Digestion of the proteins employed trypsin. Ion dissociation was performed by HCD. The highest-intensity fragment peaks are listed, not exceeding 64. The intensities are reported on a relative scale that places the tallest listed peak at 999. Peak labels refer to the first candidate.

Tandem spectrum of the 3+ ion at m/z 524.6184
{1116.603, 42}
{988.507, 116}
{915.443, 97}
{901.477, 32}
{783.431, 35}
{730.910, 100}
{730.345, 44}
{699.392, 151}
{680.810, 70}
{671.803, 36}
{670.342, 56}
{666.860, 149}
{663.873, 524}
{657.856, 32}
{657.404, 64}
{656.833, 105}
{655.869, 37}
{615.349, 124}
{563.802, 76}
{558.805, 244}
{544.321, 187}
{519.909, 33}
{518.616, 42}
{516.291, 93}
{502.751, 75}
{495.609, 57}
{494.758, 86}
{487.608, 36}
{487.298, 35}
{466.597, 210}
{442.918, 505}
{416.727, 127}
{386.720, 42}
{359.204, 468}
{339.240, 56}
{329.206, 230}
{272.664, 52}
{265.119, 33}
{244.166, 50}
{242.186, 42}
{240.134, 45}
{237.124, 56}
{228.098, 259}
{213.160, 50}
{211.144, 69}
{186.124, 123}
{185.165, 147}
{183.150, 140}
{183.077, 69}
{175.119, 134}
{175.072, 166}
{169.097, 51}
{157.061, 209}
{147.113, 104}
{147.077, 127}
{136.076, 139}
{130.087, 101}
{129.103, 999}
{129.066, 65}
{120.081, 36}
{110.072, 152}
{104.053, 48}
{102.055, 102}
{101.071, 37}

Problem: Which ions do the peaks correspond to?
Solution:
175.119 y1
359.204 y3
487.298 y4
544.321 y5
272.664 y5²⁺
657.404 y6
329.206 y6²⁺
386.720 y7²⁺
901.477 y8
988.507 y9
494.758 y9²⁺
1116.603 y10
558.805 y10²⁺
615.349 y11²⁺
663.873 y12²⁺
442.918 y12³⁺
699.392 y13²⁺
466.597 y13³⁺
495.609 y14³⁺
175.072 b2
915.443 b9
157.061 b2-H2O
228.098 b3-H2O
147.077 a2
518.616 precursor-H2O³⁺
169.097 internal-AP
183.150 internal-PL-CO
186.124 internal-GK
211.144 internal-PL
242.186 internal-LK
339.240 internal-PLK
670.342 internal-PLKSED
102.055 immonium E

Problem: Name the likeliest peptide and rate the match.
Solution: SSAPLKSEDLGKPSR - 0.99